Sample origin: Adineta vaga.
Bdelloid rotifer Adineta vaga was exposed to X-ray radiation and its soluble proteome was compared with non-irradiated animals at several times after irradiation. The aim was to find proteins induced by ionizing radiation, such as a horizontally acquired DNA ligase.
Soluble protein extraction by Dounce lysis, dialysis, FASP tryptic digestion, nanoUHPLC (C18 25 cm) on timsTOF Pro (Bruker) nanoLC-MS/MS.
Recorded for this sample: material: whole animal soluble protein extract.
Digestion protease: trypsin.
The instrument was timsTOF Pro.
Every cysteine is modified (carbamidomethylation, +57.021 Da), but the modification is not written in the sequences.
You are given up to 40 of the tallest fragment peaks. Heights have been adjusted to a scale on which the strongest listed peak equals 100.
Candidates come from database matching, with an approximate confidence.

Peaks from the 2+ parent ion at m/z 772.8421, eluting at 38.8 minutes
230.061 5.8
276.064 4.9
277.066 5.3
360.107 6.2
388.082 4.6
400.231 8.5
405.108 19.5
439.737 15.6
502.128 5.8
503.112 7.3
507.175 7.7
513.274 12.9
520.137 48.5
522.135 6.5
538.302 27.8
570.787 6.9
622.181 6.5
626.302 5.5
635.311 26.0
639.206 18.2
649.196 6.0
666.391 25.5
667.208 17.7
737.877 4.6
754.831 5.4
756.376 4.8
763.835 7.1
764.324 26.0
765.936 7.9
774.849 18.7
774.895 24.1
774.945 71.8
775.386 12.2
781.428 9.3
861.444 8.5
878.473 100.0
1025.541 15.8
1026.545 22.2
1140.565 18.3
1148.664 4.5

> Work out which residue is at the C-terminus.
R = arginine.

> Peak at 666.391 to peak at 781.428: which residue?
Peak-to-peak difference 115.037; matches aspartate (D), residue mass 115.027.

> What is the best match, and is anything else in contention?
* CDEDFPDKYSLR (99%)

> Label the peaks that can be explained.
538.30 -> y4, 666.39 -> y5, 781.43 -> y6, 878.47 -> y7, 439.74 -> y7^2, 1025.54 -> y8, 513.27 -> y8^2, 1140.57 -> y9, 570.79 -> y9^2, 635.31 -> y10^2, 276.06 -> b2, 405.11 -> b3, 520.14 -> b4, 667.21 -> b5, 861.44 -> y7-NH3, 626.30 -> y10-H2O^2, 502.13 -> b4-H2O, 649.20 -> b5-H2O, 639.21 -> a5, 763.84 -> precursor-H2O^2, 764.32 -> precursor-NH3^2, 507.18 -> internal DEDF

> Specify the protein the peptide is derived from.
C2H2-type domain-containing protein (EDS130_LOCUS23651, A0A814U5X1, Adineta ricciae), residues 346 to 357; it is shared, with other genes numbering 6.

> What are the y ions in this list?
y4, y5, y6, y7, y8, y9 and y10.